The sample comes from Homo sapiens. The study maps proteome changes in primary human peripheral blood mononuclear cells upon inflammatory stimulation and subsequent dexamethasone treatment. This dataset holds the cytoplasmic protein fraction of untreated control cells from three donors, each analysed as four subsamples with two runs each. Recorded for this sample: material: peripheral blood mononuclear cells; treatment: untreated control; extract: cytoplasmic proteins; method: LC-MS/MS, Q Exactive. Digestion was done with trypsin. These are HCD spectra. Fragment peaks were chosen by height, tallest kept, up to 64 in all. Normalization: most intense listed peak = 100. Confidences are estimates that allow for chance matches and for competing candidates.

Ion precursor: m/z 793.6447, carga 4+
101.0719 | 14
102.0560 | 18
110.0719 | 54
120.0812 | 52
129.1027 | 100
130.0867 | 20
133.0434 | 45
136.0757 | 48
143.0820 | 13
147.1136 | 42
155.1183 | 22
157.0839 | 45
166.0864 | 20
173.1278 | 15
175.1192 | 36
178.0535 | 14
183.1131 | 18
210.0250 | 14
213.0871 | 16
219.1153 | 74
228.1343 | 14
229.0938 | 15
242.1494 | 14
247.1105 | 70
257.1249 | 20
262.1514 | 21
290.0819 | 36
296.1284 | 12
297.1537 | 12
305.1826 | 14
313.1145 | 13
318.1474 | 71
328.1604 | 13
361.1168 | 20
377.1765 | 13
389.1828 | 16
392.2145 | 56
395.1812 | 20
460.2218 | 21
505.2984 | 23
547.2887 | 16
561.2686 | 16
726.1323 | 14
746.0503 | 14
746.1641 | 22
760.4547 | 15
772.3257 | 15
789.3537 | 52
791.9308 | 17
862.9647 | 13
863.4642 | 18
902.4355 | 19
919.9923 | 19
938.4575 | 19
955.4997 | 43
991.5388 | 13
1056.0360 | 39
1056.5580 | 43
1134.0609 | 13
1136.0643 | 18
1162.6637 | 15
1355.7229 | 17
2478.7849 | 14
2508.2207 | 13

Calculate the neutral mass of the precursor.
With 1.00728 as the proton mass, (m/z − 1.00728) × 4 = 3170.550 Da.

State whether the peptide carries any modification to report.
Yes, it is modified: oxidation on M1 and carbamidomethylation on C10.

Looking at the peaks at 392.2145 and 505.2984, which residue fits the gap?
That is a gap of 113.0839, so it matches leucine or isoleucine (L/I) (residue mass 113.0841).

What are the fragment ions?
147.1136: y1 | 305.1826: y3 | 392.2145: y4 | 505.2984: y5 | 1355.7229: y13 | 791.9308: y15 2+ | 862.9647: y17 2+ | 919.9923: y18 2+ | 955.4997: y19 2+ | 247.1105: b2 | 318.1474: b3 | 389.1828: b4 | 460.2218: b5 | 561.2686: b6 | 789.3537: b8 | 902.4355: b9 | 129.1027: y1-H2O | 130.0867: y1-NH3 | 183.1131: b2-CH4SO | 772.3257: b8-NH3 | 219.1153: a2 | 143.0820: int(AA) | 228.1343: int(NL) | 229.0938: int(NN) | 242.1494: int(VAA) | 257.1249: int(AAN) | 290.0819: int(C[+57.0215]E) | 328.1604: int(AANA) | 361.1168: int(C[+57.0215]EA) | 101.0719: imm. Q | 102.0560: imm. E | 110.0719: imm. H | 133.0434: imm. C(cam) | 863.4642: y17 2+ isotope

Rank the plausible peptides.
M[+15.9949]VAAATNNLC[+57.0215]EAANAAVQGHASQEKLISSAK (confidence 99%)

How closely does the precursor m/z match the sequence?
The computed m/z is 793.6435; the error is therefore +1.5 ppm.